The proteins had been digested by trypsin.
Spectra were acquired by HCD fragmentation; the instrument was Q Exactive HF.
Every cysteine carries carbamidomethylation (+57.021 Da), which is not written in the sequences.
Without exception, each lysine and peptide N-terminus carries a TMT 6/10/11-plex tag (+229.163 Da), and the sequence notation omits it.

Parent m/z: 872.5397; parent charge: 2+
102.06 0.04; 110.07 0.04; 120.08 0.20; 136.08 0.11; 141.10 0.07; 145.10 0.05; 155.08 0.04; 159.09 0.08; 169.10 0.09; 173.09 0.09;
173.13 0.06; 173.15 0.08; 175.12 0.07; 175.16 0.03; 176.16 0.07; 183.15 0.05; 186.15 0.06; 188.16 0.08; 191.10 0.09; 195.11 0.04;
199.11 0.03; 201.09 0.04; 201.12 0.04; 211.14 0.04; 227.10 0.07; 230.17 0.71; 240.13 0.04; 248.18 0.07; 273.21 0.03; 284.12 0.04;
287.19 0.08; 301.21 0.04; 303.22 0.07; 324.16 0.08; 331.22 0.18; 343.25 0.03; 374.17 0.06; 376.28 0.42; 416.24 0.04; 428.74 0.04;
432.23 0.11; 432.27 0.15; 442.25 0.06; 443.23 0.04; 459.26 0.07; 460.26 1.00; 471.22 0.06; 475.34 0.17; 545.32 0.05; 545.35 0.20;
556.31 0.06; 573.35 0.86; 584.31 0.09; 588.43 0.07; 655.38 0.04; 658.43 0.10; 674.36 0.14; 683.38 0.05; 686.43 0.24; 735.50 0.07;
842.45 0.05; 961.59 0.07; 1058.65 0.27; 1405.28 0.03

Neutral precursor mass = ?
1743.065 Da, found by subtracting 1.00728 from the m/z and multiplying the difference by 2.

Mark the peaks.
y1+ 376.28, y2+ 475.34, y3+ 588.43, y4+ 735.50, y6+ 961.59, y7+ 1058.65, b1+ 331.22, b2+ 460.26, b3+ 573.35, b4+ 686.43, b2-H2O+ 442.25, a1+ 303.22, a2+ 432.27, a3+ 545.35, a4+ 658.43, internal IP-CO 183.15, internal PP 195.11, internal PE-CO 199.11, internal IP 211.14, internal PE 227.10, internal PPE 324.16, internal PEF 374.17, internal PPEF 471.22, internal PPEFL 584.31, internal PPEFLV 683.38, E immonium 102.06, F immonium 120.08, cleaved tag 230.17

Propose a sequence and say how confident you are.
TELIPPEFLVK
Certainty: confident

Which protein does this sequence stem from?
Clathrin heavy chain linker core motif domain-containing protein (EHUX00137_LOCUS25316, A0A7S3SR03), residues 676 to 686; it is shared, with other genes numbering 2.